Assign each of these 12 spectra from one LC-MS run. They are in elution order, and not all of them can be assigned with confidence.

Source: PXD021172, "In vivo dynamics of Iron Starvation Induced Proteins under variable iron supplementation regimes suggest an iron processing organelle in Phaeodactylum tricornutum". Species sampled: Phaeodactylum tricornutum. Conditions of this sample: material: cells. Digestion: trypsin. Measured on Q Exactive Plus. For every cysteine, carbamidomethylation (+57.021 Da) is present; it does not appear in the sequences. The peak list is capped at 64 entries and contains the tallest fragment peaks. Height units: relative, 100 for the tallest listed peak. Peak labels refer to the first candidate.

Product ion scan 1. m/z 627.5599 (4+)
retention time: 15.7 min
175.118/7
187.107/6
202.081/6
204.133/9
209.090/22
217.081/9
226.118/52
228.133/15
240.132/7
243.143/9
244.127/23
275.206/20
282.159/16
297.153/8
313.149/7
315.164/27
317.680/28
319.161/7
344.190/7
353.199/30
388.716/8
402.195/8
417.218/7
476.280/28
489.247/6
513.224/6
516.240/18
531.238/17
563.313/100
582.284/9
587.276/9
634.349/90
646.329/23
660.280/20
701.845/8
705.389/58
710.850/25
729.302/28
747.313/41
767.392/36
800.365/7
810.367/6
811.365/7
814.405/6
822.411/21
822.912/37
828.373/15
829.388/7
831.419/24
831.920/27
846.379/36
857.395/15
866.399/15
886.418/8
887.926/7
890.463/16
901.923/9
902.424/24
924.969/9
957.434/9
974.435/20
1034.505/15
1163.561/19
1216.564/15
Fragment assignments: none made
Best match: no confident match

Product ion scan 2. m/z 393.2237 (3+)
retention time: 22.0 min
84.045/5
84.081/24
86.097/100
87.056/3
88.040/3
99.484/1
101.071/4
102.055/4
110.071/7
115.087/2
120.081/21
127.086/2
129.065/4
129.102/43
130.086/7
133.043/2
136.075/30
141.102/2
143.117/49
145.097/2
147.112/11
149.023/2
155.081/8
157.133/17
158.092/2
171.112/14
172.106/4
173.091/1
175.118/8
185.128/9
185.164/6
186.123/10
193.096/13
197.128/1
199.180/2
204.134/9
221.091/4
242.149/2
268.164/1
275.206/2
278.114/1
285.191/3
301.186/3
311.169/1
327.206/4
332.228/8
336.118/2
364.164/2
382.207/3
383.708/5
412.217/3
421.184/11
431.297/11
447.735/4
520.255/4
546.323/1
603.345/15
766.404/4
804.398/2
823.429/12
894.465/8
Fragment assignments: none made
Best match: no reliable match

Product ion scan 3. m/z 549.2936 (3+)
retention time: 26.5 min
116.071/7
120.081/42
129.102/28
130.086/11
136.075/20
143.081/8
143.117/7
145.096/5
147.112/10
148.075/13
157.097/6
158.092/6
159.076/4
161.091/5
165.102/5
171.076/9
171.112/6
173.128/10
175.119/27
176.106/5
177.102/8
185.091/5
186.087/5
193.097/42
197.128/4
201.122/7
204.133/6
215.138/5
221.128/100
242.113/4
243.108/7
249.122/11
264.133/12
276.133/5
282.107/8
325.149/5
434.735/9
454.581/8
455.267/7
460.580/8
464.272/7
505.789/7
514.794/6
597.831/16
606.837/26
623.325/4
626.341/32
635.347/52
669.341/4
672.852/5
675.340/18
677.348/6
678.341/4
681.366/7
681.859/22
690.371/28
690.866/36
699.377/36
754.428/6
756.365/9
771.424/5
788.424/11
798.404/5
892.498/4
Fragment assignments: none made
Best match: not identified

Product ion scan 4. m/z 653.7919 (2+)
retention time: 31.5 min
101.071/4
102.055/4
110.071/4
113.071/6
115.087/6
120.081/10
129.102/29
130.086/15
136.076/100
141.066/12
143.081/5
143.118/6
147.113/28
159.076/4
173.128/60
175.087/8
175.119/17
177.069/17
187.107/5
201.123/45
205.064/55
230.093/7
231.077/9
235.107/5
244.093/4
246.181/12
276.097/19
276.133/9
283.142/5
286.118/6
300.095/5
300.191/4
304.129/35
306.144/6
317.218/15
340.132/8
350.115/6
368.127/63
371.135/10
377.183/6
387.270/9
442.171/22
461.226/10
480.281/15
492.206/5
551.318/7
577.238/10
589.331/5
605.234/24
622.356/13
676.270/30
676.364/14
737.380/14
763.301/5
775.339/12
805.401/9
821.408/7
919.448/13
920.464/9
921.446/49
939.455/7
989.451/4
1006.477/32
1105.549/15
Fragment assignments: none made
Best match: none found

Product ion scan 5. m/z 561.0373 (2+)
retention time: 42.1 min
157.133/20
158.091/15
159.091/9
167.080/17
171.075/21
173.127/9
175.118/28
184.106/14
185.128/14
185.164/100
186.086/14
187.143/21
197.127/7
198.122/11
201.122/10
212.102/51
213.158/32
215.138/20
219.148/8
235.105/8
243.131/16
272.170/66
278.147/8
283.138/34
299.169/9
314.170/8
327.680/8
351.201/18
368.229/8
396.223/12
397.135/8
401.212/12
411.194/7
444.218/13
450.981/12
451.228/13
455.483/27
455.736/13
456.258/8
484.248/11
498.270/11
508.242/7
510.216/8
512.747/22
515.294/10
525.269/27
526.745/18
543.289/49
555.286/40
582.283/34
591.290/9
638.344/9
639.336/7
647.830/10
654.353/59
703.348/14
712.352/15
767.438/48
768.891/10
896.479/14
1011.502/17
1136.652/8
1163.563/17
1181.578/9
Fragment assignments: none made
Best match: no reliable match

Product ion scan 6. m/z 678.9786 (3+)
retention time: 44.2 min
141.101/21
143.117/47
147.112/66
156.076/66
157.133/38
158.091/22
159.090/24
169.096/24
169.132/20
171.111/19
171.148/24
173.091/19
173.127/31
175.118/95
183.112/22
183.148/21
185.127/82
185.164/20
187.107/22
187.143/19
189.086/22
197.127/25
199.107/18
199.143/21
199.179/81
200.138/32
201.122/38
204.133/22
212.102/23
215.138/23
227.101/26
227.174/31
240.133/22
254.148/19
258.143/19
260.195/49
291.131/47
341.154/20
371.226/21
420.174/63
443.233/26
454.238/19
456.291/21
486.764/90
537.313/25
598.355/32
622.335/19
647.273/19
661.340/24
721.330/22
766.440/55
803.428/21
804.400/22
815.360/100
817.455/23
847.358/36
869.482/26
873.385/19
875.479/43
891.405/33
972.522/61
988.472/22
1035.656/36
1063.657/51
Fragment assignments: 158.091: y1-NH3+; 175.118: y1+; 199.179: a2+; 227.174: b2+; 443.233: y4-CH4SO+; 721.330: y6-CH4SO+; 847.358: y13++; 988.472: b8+
Best match: LIDPDRYDYVYDM(+15.99)NAR
Confidence: outside chance, 30%
Close rivals: -

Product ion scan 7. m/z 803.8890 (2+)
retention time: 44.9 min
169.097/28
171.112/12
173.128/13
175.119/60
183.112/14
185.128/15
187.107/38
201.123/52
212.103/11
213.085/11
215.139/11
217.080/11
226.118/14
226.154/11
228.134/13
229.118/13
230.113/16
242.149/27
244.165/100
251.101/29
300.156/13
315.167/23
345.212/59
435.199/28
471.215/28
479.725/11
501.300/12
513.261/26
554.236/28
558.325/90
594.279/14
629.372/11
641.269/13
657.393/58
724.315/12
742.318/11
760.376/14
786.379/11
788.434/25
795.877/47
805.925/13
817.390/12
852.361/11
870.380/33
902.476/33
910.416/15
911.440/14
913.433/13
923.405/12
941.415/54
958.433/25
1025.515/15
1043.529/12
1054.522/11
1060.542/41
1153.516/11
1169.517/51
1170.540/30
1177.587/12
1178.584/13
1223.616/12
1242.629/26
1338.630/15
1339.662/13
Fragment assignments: none made
Best match: unidentified

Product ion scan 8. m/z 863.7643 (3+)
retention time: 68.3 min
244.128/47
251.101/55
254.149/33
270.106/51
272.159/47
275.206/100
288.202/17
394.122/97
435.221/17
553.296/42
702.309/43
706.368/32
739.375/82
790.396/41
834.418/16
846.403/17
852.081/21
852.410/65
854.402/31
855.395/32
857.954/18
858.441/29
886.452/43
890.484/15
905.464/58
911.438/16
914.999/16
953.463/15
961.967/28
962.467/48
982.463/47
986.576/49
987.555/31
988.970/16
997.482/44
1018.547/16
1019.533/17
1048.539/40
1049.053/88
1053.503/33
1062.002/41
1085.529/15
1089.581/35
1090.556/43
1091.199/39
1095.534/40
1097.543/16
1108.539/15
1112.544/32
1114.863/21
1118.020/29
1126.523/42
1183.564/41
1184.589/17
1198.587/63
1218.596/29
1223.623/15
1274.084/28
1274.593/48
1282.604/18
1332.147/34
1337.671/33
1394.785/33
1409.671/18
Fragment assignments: none made
Best match: none found

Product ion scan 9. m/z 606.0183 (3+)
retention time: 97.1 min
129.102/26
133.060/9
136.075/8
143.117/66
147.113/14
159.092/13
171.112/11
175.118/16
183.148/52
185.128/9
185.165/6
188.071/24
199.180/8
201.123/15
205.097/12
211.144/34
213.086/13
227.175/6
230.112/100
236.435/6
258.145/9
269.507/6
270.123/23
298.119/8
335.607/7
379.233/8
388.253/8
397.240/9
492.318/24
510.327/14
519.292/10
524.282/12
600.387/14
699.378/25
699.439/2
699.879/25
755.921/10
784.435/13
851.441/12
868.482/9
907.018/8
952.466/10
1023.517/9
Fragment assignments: 129.102: y1-H2O+; 143.117: a2+; 147.113: y1+; 171.112: b2+; 258.145: y2-NH3+; 388.253: y3+; 519.292: y4+; 851.441: y7+; 1023.517: y9+
Best match: AVPIVSLLATGFQMLQK
Confidence: probable, 90%
Close rivals: -
Order not shown by the fragments: A1-V2, P3-L8, A9-T10, G11-Q13, L15-Q16

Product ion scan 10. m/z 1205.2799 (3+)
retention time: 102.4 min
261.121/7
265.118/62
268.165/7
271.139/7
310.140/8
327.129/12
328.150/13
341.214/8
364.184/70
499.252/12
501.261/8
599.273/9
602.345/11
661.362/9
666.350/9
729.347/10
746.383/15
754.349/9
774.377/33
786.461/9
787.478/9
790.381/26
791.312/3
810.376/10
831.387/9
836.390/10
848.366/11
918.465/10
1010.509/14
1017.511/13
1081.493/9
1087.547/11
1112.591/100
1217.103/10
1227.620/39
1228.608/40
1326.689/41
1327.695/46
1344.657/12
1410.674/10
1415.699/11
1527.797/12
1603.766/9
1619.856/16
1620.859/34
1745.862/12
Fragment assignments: 261.121: int(YP); 265.118: b2+; 271.139: int(VGN); 310.140: int(PTE-H2O); 327.129: int(DPN); 328.150: int(PTE); 364.184: b3+; 602.345: y5+; 786.461: y7+; 836.390: b7-H2O+; 1112.591: y10+; 1227.620: y11+; 1326.689: y12+; 1327.695: y12+ M+1
Best match: TYVYPTEPPFSAFVGNVAFSIVDPNDLANELVK
Confidence: uncertain, 60%
Close rivals: -

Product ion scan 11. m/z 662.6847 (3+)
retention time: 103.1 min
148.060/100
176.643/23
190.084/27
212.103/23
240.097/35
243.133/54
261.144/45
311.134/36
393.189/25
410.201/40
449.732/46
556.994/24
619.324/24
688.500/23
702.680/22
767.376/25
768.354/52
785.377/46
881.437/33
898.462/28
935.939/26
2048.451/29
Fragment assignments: none made
Best match: unknown

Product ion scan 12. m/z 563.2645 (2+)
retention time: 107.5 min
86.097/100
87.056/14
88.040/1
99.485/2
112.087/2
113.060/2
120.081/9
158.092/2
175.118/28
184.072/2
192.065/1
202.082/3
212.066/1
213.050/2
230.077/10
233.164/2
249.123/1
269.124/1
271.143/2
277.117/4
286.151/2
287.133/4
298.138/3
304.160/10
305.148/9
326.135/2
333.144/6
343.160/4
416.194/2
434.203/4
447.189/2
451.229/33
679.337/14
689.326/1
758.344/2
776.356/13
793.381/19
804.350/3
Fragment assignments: none made
Best match: unassigned